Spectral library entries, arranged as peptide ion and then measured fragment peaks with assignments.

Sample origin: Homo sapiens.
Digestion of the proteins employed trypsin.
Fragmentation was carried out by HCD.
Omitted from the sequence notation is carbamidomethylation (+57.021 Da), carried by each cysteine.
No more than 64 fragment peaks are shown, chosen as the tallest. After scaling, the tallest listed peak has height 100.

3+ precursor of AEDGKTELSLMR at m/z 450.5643
110.072 3
120.081 7
129.103 75
136.076 7
143.118 5
155.082 26
158.093 2 y_1-NH3
173.093 85 a_2
173.129 9 int. LS-CO
175.120 24 y_1
186.124 24 int. GK
196.109 2
201.088 33 b_2
201.124 6 int. LS
210.952 5
223.109 19
231.099 5 int. TE
251.104 5
283.141 18
284.010 2
289.134 9 y_2-NH3
301.151 9 int. DGK
306.160 21 y_2
320.920 5
340.165 5
362.027 6
363.026 7
393.234 5
394.174 7
402.198 12 int. DGKT
419.245 21 y_3
432.888 2
441.778 2
477.224 2
489.280 10 y_8++
495.227 3
506.279 72 y_4
508.783 9 y_9-H2O++
513.232 8
517.788 16 y_9++
523.272 2
531.243 8
547.262 5
548.267 11
566.300 11 y_10-H2O++
566.796 11
575.303 44 y_10++
616.328 4
619.362 39 y_5
630.820 27 y_11-H2O++
639.823 11 y_11++
642.274 5
644.329 5
646.332 2
647.335 12
648.339 15
731.326 6 b_7
731.439 3
743.440 9
748.405 42 y_6
755.453 2
788.447 6
831.445 16 y_7-H2O
849.453 100 y_7
Probability correct: 0.99

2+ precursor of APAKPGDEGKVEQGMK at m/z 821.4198
129.103 31 y_1-H2O
141.103 12 a_2
141.113 2
169.098 20 b_2
169.819 2
200.141 12 int. AK
217.215 2
235.834 2
240.135 27 b_3
297.193 21 int. PAK
335.175 4 y_3
347.066 2
368.232 32 b_4
473.191 3
592.277 5 y_5
637.330 4 b_7
637.810 10 y_12++
701.858 15 y_13++
737.883 4
748.366 5 b_15++
785.901 5 y_15++
786.402 12
812.410 14 p-H2O++
830.857 3
876.465 4 y_8
1005.511 14 y_9
1092.518 3
1120.537 4 y_10
1178.565 4
1257.590 5 y_12-NH3
1274.610 100 y_12
1411.125 3
Probability correct: 0.99

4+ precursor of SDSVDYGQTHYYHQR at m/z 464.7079
110.072 12 imm. H
114.092 8
115.051 24
130.050 4
131.082 11
136.076 39 imm. Y
141.103 5
157.061 62
159.113 100 int. SV-CO
169.097 6 int. SV-H2O
175.072 42 a_2
175.120 16 y_1
185.056 5 b_2-H2O
186.088 6 int. GQ
187.108 21 int. SV
203.067 52 b_2
215.104 4 int. VD
233.093 3
239.115 9 int. TH
251.103 57 int. DY-CO
256.130 6 y_5+++
272.088 16 b_3-H2O
279.098 10 int. DY
284.126 6 int. DSV-H2O
286.151 4 y_2-NH3
290.099 10 b_3
301.131 5 int. HY
302.135 11 int. DSV
303.178 18 y_2
325.152 6
336.119 4 int. DYG
343.163 12
349.153 3 int. YGQ
353.148 4
371.158 4 b_4-H2O
424.194 4 int. GQTH
440.238 25 y_3
451.543 3 y_10+++
452.216 21 y_6++
502.740 19 y_7++
557.763 5 y_8-H2O++
558.258 12 y_8-NH3++
565.233 3
577.763 4
586.274 11 y_4-NH3
586.772 12 y_9-NH3++
588.261 4
595.281 62 y_9++
603.302 43 y_4
667.810 4 y_10-H2O++
668.300 7 y_10-NH3++
676.812 34 y_10++
702.287 5
725.322 7 y_11-H2O++
725.818 15 y_11-NH3++
734.325 51 y_11++
734.827 51 y_11++ iso1
750.335 5
766.365 50 y_5
784.365 4
865.359 4
903.424 28 y_6
1004.474 18 y_7
1189.574 3
Probability correct: 0.99

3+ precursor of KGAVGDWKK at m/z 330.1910
122.082 7
129.053 25
129.066 6
129.103 70 y_1-H2O
130.066 8
130.087 14 y_1-NH3
132.081 14
143.118 6
147.113 25 y_1
156.108 24
159.092 31 imm. W
164.621 6
169.098 14 b_2-NH3
170.060 17
174.993 58
176.990 100
210.080 8
213.993 23
218.996 18
222.635 57 y_3-NH3++
225.110 23
228.136 5 int. GAV
231.147 64 y_3++
232.004 5
240.134 19 b_3-NH3
241.999 6
246.991 61
252.997 25
254.014 5
254.995 6
255.020 13
256.003 17
257.162 16 b_3
257.197 6 y_2-H2O
260.045 5
261.043 27
265.001 5
273.031 5
275.208 25 y_2
284.010 99
287.205 5
288.042 8
288.981 28
289.038 33
298.155 17
311.207 6
312.148 5
312.182 17
313.026 17
315.183 14
324.516 58 p-NH3+++
333.192 6
339.204 8 b_4-NH3
356.230 8 b_4
366.707 18 y_6++
396.226 6 b_5-NH3
430.732 27 y_8++
461.290 34 y_3
462.287 7
511.258 24
528.278 30 b_6
576.318 7 y_4
633.336 63 y_5
732.400 16 y_6
Probability correct: 0.99